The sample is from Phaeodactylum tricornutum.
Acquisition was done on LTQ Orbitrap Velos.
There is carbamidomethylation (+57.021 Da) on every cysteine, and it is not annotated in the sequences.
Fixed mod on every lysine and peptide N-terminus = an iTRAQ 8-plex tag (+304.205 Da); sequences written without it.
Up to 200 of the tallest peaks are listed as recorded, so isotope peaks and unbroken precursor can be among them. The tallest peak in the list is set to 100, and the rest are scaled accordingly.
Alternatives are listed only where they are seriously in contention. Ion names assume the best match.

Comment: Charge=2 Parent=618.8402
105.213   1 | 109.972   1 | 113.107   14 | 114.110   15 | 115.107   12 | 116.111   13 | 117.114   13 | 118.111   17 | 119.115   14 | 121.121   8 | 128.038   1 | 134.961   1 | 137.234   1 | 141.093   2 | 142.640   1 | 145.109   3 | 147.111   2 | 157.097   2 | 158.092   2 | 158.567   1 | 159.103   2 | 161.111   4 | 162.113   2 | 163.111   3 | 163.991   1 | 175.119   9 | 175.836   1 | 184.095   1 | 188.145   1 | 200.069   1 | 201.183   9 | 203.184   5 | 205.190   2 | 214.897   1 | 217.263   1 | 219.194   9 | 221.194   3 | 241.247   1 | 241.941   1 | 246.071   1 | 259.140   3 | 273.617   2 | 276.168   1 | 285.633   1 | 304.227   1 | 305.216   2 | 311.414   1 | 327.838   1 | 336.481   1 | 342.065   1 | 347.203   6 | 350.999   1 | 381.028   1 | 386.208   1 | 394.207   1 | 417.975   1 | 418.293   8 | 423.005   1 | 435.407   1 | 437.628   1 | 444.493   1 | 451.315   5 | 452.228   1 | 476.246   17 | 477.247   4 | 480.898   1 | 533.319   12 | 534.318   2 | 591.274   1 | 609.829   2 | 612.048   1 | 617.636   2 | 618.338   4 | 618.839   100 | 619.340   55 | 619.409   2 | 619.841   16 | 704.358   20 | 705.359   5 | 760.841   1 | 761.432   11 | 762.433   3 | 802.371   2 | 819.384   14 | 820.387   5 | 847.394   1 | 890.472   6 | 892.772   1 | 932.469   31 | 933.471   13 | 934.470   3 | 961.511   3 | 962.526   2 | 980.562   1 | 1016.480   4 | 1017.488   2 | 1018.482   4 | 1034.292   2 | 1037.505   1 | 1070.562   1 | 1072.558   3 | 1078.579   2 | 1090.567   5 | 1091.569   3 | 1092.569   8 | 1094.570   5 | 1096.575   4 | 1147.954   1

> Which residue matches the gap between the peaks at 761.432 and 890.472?
Difference 129.040, in line with glutamate (E) (residue mass 129.043).

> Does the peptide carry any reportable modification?
No.

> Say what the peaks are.
y1 +R (175.12); y2 +T (276.17); y3 +A (347.20); y4 +E (476.25); y5 +D (591.27); y6 +L (704.36); y7 +D (819.38); b1 +I (418.29); b2 +D (533.32); b4 +LD (761.43); b5 +E (890.47); b6 +A (961.51); y1-NH3 (158.09); y2-NH3 (259.14); prec-H2O++ (609.83); prec++ (618.84); intact tag (305.22); reporter (113.11); reporter (114.11); reporter (115.11); reporter (116.11); reporter (117.11); reporter (118.11); reporter (119.12); reporter (121.12); y4 M+1 (477.25); b2 M+1 (534.32); prec++ M+1 (619.34); prec++ M+2 (619.84); y6 M+1 (705.36); b4 M+1 (762.43); y7 M+1 (820.39); b6 M+1 (962.53)

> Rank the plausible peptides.
1. IDLDEATR, 99%